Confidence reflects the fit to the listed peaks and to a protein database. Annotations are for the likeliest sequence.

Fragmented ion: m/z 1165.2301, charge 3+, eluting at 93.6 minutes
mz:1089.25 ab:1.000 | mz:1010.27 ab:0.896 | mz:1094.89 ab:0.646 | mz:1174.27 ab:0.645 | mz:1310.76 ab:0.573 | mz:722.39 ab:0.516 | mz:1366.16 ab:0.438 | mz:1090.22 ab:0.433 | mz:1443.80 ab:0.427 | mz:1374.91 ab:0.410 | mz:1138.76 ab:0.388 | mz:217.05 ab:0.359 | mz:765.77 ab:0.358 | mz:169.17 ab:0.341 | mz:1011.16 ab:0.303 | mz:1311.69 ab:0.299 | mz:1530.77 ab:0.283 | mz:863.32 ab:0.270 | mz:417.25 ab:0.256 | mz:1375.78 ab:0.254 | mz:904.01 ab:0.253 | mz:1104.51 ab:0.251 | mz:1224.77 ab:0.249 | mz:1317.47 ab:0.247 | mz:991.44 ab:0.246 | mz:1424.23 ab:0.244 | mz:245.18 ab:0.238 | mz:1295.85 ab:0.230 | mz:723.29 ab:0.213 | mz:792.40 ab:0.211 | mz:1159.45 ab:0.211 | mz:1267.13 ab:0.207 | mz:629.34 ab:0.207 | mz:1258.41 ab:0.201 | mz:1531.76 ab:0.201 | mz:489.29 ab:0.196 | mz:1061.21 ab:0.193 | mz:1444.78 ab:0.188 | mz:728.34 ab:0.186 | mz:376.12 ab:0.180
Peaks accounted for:
417.25: y4
792.40: y7 +MED
863.32: y8 +A
991.44: y9 +Q
1104.51: y10 +L
1443.80: y13 +PEI
722.39: y13++
1530.77: y14 +S
904.01: y16++ +YI
1010.27: y18++ +PD
1089.25: y20++ +GT
1138.76: y21++ +V
1174.27: y22++ +A
1267.13: y24++ +SV
1310.76: y25++ +S
1374.91: y26++ +Q
1424.23: y27++ +V
245.18: b2 +LM
489.29: b4 +ED
629.34: b6-H2O
728.34: b7-H2O
217.05: a2
1159.45: prec-H2O+++
1444.78: y13 iso1
1531.76: y14 iso1
Best candidate: LMEDGTVQSSVAVGTPDYISPEILQAMEDGKGR (confident, 99%)
Modified residues: none
Calculated monoisotopic mass: 3492.6753 Da
Precursor mass error: -1.9 ppm
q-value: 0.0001
Stretches of unproven order: L1-M2, E3-D4, G5-T6, S10-V11, G14-T15, P16-D17, Y18-I19, P21-I23, M27-D29, G30-R33

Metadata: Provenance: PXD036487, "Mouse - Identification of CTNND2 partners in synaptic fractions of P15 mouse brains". The sample was obtained from Mus musculus. Experimental condition: strain: Swiss; material: brain synaptic membrane fraction; time: postnatal day 15. The peptides result from digestion with trypsin. MS/MS on Orbitrap Fusion, fragmentation by HCD. Fragment tolerance: 0.5 m/z.